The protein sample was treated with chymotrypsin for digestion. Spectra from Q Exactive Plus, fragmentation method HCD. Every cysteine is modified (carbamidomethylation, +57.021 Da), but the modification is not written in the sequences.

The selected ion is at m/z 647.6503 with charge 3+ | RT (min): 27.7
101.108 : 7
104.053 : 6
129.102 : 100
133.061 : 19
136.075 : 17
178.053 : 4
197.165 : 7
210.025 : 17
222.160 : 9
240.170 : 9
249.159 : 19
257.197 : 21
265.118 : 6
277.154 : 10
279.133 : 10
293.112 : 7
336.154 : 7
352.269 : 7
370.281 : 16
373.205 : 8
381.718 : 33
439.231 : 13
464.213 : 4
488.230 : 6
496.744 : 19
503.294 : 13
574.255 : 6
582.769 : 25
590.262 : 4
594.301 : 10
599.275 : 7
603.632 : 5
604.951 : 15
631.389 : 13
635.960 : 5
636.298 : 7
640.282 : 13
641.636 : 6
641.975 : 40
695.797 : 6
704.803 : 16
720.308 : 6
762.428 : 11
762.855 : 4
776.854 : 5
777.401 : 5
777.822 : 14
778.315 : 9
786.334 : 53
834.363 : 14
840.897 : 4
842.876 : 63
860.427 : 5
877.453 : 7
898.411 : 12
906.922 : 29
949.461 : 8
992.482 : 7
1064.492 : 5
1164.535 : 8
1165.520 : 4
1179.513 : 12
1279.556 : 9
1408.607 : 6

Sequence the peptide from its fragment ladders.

The neutral mass is 1939.929 Da for the 3+ precursor at m/z 647.6503.

Start at 19.018 (water plus a proton) and follow the y series from the C-terminus:
y1 133.061: +114.043 = N
y(n) 503.294: +370.233 = an unresolved gap
y(n) 631.389: +128.095 = K
y(n) 762.428: +131.039 = M
y(n) 877.453: +115.025 = D
y(n) 992.482: +115.029 = D
y(n) 1164.535: +172.053 = a mass that would fit D + G
y(n) 1279.556: +115.021 = D
y(n) 1408.607: +129.051 = E
Remaining mass between the last y ion and MH+: 532.33 = an unresolved gap

b series read N-terminus first; origin at a proton (1.007):
b2 257.197: +256.190 = tentatively K + K
b3 370.281: +113.084 = L/I
b(n) 949.461: +579.180 = an unresolved gap
b(n) 1064.492: +115.031 = D
b(n) 1179.513: +115.021 = D

Given the precursor mass, the b ion at 370.281 and the y ion at 1408.607 break bonds that are 163.06 apart: Y

These singly charged ions give only part of the sequence: <gap 256.190>LYED<gap 172.053>DDMK<gap 370.233>N. Mass does not tell L from I, so L stands for either.

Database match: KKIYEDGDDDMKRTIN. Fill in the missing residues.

256.190: KK, 256.190 by calculation
172.053: GD, 172.048 by calculation
370.233: RTI, 370.233 by calculation
Calculated mass 1939.931 Da; observed 1939.929 Da.

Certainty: firm
Peaks accounted for: {"b2++": 129.10, "y14++": 842.88, "y13++": 786.33, "p-NH3+++": 641.98, "y6++": 381.72, "y15++": 906.92, "y10++": 582.77, "b2": 257.20, "y8++": 496.74, "y1": 133.06, "int(IY-CO)": 249.16, "imm(Y)": 136.08, "y12++": 704.80, "b3": 370.28, "y15+++": 604.95, "y14-NH3++": 834.36, "y13-NH3++": 777.82, "y7++": 439.23, "y5": 631.39, "y11++": 640.28, "y4": 503.29, "b10": 1179.51, "y15-NH3++": 898.41, "y6": 762.43, "int(IY)": 277.15, "b2-NH3": 240.17, "y11": 1279.56, "y10": 1164.54, "b8": 949.46, "y6-NH3++": 373.21, "a1": 101.11, "b3-H2O": 352.27, "y7": 877.45, "y8": 992.48, "int(YE)": 293.11, "y12-H2O++": 695.80, "y10-NH3++": 574.26, "int(YE-CO)": 265.12, "y12": 1408.61, "imm(M)": 104.05, "y8-NH3++": 488.23, "y7-NH3": 860.43, "b9": 1064.49, "b10++": 590.26}